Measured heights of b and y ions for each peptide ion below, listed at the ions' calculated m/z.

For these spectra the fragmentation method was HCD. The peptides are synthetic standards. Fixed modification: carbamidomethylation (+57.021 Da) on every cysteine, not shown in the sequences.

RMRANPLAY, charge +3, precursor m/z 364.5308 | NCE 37
> 182.081[440] (y1)
> 222.629[100] (b3²⁺)
> 253.118[40] (y2)
> 258.147[70] (b4²⁺)
> 288.149[30] (b2)
> 315.169[999] (b5²⁺)
> 363.695[480] (b6²⁺)
> 420.237[190] (b7²⁺)
> 444.250[10] (b3)
> 455.756[20] (b8²⁺)
> 515.287[30] (b4)
> 629.330[40] (b5)
> 726.383[70] (b6)
> 839.467[20] (b7)

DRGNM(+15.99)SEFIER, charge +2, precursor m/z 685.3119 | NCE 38
> 175.119[999] (y1)
> 272.135[166] (b2)
> 304.162[154] (y2)
> 329.157[26] (b3)
> 417.246[90] (y3)
> 443.200[51] (b4)
> 564.314[371] (y4)
> 590.235[26] (b5)
> 627.798[141] (y10²⁺)
> 693.357[307] (y5)
> 780.389[359] (y6)
> 806.310[154] (b7)
> 953.378[102] (b8)
> 1066.462[26] (b9)
> 1098.488[26] (y9)
> 1195.505[26] (b10)

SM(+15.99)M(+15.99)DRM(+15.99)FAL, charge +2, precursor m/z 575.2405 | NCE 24
> 132.102[40] (y1)
> 203.139[100] (y2)
> 235.075[70] (b2)
> 350.207[20] (y3)
> 400.640[50] (b6²⁺)
> 474.175[370] (b7²⁺)
> 497.137[10] (b4)
> 509.693[999] (b8²⁺)
> 531.724[20] (y8²⁺)
> 653.238[20] (b5)
> 653.344[20] (y5)
> 768.371[30] (y6)
> 800.274[50] (b6)
> 915.406[130] (y7)
> 947.342[120] (b7)
> 1018.379[80] (b8)

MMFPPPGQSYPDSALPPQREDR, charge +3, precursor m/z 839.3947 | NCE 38
> 175.119[849] (y1)
> 263.088[450] (b2)
> 290.146[230] (y2)
> 410.157[60] (b3)
> 419.188[60] (y3)
> 449.230[280] (y7²⁺)
> 584.807[739] (y10²⁺)
> 690.847[599] (y12²⁺)
> 772.379[210] (y13²⁺)
> 815.895[320] (y14²⁺)
> 879.924[90] (y15²⁺)
> 897.454[180] (y7)
> 908.435[589] (y16²⁺)
> 956.961[999] (y17²⁺)
> 1005.487[390] (y18²⁺)
> 1054.014[230] (y19²⁺)
> 1127.548[80] (y20²⁺)
> 1168.607[170] (y10)
> 1380.687[80] (y12)

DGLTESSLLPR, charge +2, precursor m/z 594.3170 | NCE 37
> 173.056[140] (b2)
> 175.119[210] (y1)
> 272.172[549] (y2)
> 286.140[160] (b3)
> 385.256[200] (y3)
> 387.187[90] (b4)
> 498.340[140] (y4)
> 516.230[20] (b5)
> 585.372[310] (y5)
> 672.404[999] (y6)
> 801.446[579] (y7)
> 902.494[859] (y8)
> 1015.578[20] (y9)

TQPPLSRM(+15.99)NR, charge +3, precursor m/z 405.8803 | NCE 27
> 230.114[140] (b2)
> 445.237[100] (y7²⁺)
> 493.764[999] (y8²⁺)

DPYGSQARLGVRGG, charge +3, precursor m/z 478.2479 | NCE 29
> 213.087[100] (b2)
> 376.150[20] (b3)
> 393.241[20] (y8²⁺)
> 445.252[20] (y5)
> 457.270[30] (y9²⁺)
> 500.786[120] (y10²⁺)
> 529.297[999] (y11²⁺)
> 558.336[10] (y6)
> 610.828[769] (y12²⁺)
> 659.355[30] (y13²⁺)

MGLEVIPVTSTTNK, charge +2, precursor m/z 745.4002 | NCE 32
> 147.113[10] (y1)
> 189.069[140] (b2)
> 261.156[30] (y2)
> 302.153[170] (b3)
> 362.203[40] (y3)
> 424.230[20] (y8²⁺)
> 431.196[200] (b4)
> 463.251[40] (y4)
> 530.264[190] (b5)
> 550.283[60] (y5)
> 643.348[30] (b6)
> 651.331[110] (y6)
> 750.399[30] (y7)
> 847.452[999] (y8)
> 960.536[270] (y9)
> 1059.604[130] (y10)
> 1188.647[60] (y11)
> 1358.753[10] (y13)

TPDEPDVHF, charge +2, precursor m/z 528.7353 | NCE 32
> 166.086[120] (y1)
> 199.108[210] (b2)
> 303.145[719] (y2)
> 307.650[40] (y5²⁺)
> 314.135[250] (b3)
> 402.214[420] (y3)
> 443.177[240] (b4)
> 446.196[80] (b8²⁺)
> 478.211[999] (y8²⁺)
> 517.241[60] (y4)
> 614.293[749] (y5)
> 655.257[160] (b6)
> 743.336[180] (y6)
> 754.325[160] (b7)
> 858.363[539] (y7)
> 955.416[110] (y8)

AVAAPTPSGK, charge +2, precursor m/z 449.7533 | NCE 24
> 171.113[410] (b2)
> 242.150[380] (b3)
> 293.663[200] (y6²⁺)
> 313.187[160] (b4)
> 329.182[20] (y7²⁺)
> 364.701[20] (y8²⁺)
> 388.219[110] (y4)
> 414.235[20] (y9²⁺)
> 489.267[20] (y5)
> 586.320[759] (y6)
> 657.357[230] (y7)
> 728.394[999] (y8)

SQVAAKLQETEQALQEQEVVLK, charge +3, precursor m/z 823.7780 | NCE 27
> 147.113[247] (y1)
> 216.098[999] (b2)
> 260.197[387] (y2)
> 315.166[301] (b3)
> 359.265[333] (y3)
> 386.203[97] (b4)
> 457.241[140] (b5)
> 458.334[161] (y4)
> 478.264[97] (b9²⁺)
> 486.772[54] (y8²⁺)
> 528.788[64] (b10²⁺)
> 543.314[54] (y9²⁺)
> 587.376[107] (y5)
> 593.309[64] (b11²⁺)
> 642.862[43] (y11²⁺)
> 657.338[279] (b12²⁺)
> 692.857[398] (b13²⁺)
> 698.420[172] (b7)
> 715.435[236] (y6)
> 749.399[43] (b14²⁺)
> 813.428[43] (b15²⁺)
> 826.478[290] (b8)
> 844.477[580] (y7)
> 877.950[43] (b16²⁺)
> 886.457[43] (y15²⁺)
> 955.521[451] (b9)
> 972.536[859] (y8)
> 1006.500[75] (b18²⁺)
> 1007.047[140] (y17²⁺)
> 1042.565[97] (y18²⁺)
> 1056.568[129] (b10)
> 1078.084[183] (y19²⁺)
> 1085.620[644] (y9)
> 1127.618[290] (y20²⁺)
> 1156.657[419] (y10)
> 1185.611[226] (b11)
> 1284.716[183] (y11)
> 1313.670[86] (b12)
> 1384.707[97] (b13)
> 1497.791[107] (b14)
> 1514.806[32] (y13)

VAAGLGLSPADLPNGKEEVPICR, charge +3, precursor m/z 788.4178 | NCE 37
> 171.113[619] (b2)
> 175.119[180] (y1)
> 242.150[190] (b3)
> 299.171[250] (b4)
> 335.150[80] (y2)
> 412.255[70] (b5)
> 545.286[799] (y4)
> 582.361[30] (b7)
> 601.303[30] (y10²⁺)
> 644.355[240] (y5)
> 649.830[400] (y11²⁺)
> 706.372[200] (y12²⁺)
> 763.885[40] (y13²⁺)
> 773.397[210] (y6)
> 799.404[30] (y14²⁺)
> 847.930[310] (y15²⁺)
> 891.446[110] (y16²⁺)
> 902.440[280] (y7)
> 976.499[40] (y18²⁺)
> 1030.535[60] (y8)
> 1087.556[170] (y9)
> 1201.599[120] (y10)
> 1298.652[999] (y11)
> 1411.736[130] (y12)
> 1526.763[50] (y13)
> 1597.800[40] (y14)
> 1694.853[60] (y15)

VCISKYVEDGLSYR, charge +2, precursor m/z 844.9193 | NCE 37
> 175.119[170] (y1)
> 260.106[979] (b2)
> 338.182[60] (y2)
> 373.190[100] (b3)
> 425.214[80] (y3)
> 460.222[50] (b4)
> 538.298[20] (y4)
> 588.317[10] (b5)
> 595.320[999] (y5)
> 615.312[30] (y10²⁺)
> 658.828[20] (y11²⁺)
> 710.347[210] (y6)
> 751.381[60] (b6)
> 795.385[40] (y13²⁺)
> 839.389[260] (y7)
> 938.458[430] (y8)
> 1101.521[649] (y9)
> 1229.616[180] (y10)
> 1316.648[380] (y11)
> 1429.732[130] (y12)

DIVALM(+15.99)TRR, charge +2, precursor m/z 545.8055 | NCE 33
> 175.119[666] (y1)
> 229.118[999] (b2)
> 328.187[538] (b3)
> 331.220[51] (y2)
> 382.216[77] (y6²⁺)
> 399.224[410] (b4)
> 431.750[205] (y7²⁺)
> 432.268[128] (y3)
> 488.292[538] (y8²⁺)
> 512.308[77] (b5)
> 579.303[51] (y4)
> 692.387[77] (y5)
> 763.424[128] (y6)
> 862.493[77] (y7)
> 916.492[77] (b8)